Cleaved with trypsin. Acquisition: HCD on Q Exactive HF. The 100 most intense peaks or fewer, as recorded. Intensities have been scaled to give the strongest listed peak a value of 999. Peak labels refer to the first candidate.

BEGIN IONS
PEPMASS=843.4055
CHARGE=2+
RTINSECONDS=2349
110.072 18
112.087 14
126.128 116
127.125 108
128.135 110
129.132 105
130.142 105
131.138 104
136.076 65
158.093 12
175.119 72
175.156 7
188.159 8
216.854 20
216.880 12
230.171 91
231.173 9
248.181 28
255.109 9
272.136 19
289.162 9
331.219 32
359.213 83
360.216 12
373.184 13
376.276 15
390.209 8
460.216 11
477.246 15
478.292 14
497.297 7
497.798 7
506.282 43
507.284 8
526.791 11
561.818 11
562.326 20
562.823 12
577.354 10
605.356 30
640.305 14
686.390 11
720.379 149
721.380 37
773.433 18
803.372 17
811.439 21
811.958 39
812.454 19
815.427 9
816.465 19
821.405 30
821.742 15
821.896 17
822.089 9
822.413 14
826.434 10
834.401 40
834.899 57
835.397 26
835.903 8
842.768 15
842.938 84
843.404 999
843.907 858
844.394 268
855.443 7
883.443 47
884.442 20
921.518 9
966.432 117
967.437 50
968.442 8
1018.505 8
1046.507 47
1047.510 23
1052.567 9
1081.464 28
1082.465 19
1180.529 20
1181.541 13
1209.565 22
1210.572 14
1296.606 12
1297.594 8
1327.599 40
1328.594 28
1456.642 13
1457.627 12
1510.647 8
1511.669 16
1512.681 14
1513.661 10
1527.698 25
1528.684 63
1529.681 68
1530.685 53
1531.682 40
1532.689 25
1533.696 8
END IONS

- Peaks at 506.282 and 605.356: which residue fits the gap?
  Difference 99.074, in line with valine (V) (residue mass 99.068).

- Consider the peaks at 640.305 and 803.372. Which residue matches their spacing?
  Peak-to-peak difference 163.067; matches tyrosine (Y), residue mass 163.063.

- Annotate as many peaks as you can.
  175.12 is y1 +R, 289.16 is y2 +N, 390.21 is y3 +T, 477.25 is y4 +S, 640.31 is y5 +Y, 803.37 is y6 +Y, 966.43 is y7 +Y, 1081.46 is y8 +D, 1180.53 is y9 +V, 1327.60 is y10 +F, 359.21 is b1 +[TMT6plex]-E, 506.28 is b2 +F, 605.36 is b3 +V, 720.38 is b4 +D, 883.44 is b5 +Y, 1046.51 is b6 +Y, 1209.57 is b7 +Y, 1296.61 is b8 +S, 158.09 is y1-17, 272.14 is y2-17, 373.18 is y3-17, 460.22 is y4-17, 331.22 is a1, 478.29 is a2, 577.35 is a3, 855.44 is a5, 1018.51 is a6, 834.40 is parent-18^2+, 834.90 is parent-17^2+, 843.40 is parent^2+, 112.09 is imm(R-17), 136.08 is imm(Y), 230.17 is tag ion, 126.13 is reporter ion, 127.13 is reporter ion, 128.14 is reporter ion, 129.13 is reporter ion, 130.14 is reporter ion, 131.14 is reporter ion, 231.17 is tag ion M+1, 360.22 is b1 M+1, 507.28 is b2 M+1, 721.38 is b4 M+1, 835.40 is parent-17^2+ M+1, 835.90 is parent-17^2+ M+2, 843.91 is parent^2+ M+1, 884.44 is b5 M+1, 967.44 is y7 M+1, 968.44 is y7 M+2, 1047.51 is b6 M+1, 1082.47 is y8 M+1, 1181.54 is y9 M+1, 1210.57 is b7 M+1, 1328.59 is y10 M+1

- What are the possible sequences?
  [TMT6plex]-EFVDYYYSTNR
Match probability: 0.99

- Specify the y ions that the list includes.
  y1, y2, y3, y4, y5, y6, y7, y8, y9 and y10.